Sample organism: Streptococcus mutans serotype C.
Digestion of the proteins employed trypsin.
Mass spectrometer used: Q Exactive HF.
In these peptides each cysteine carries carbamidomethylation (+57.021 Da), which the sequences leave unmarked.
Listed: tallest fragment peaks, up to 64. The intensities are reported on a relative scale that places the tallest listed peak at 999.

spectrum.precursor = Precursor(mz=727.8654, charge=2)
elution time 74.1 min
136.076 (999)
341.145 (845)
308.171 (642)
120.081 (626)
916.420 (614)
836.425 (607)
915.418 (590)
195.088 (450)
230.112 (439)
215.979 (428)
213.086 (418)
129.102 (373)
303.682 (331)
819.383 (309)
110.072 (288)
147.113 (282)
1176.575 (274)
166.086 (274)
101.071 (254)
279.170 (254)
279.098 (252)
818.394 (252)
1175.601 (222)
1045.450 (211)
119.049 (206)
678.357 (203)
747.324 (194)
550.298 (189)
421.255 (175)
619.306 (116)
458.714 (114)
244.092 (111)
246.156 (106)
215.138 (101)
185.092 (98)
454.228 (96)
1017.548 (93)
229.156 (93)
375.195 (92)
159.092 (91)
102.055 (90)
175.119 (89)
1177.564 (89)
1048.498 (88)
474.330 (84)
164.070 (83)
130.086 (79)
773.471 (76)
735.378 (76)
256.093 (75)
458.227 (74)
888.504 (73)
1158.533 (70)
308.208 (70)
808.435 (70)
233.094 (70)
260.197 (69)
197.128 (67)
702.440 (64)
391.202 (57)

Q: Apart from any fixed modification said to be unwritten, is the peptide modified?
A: No.

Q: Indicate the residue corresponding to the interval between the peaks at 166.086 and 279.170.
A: The gap comes to 113.084. The residue that fits is leucine or isoleucine (L/I), residue mass 113.084.

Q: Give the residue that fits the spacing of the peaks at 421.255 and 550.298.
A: It works out to 129.043, which fits glutamate (E) (residue mass 129.043).

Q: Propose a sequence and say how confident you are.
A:
1. GHILEQGTPDQLF (prob. 0.99)

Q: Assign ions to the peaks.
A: imm Q = 101.071 | imm E = 102.055 | imm H = 110.072 | imm F = 120.081 | y1 = 166.086 | b2 = 195.088 | y2 = 279.170 | b3 = 308.171 | internal PDQ = 341.145 | b4 = 421.255 | internal PDQL = 454.228 | b5 = 550.298 | y5 = 619.306 | b6 = 678.357 | b7 = 735.378 | a8 = 808.435 | b8 = 836.425 | b10 = 1048.498 | b11 = 1176.575

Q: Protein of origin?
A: Amino acid ABC transporter ATP-binding protein (IGS65_005605, A0AAX1K045), residues 215 to 227.

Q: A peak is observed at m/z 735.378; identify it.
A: m/z 735.378 represents b7, namely the first 7 residues (GHILEQG), charge 1+.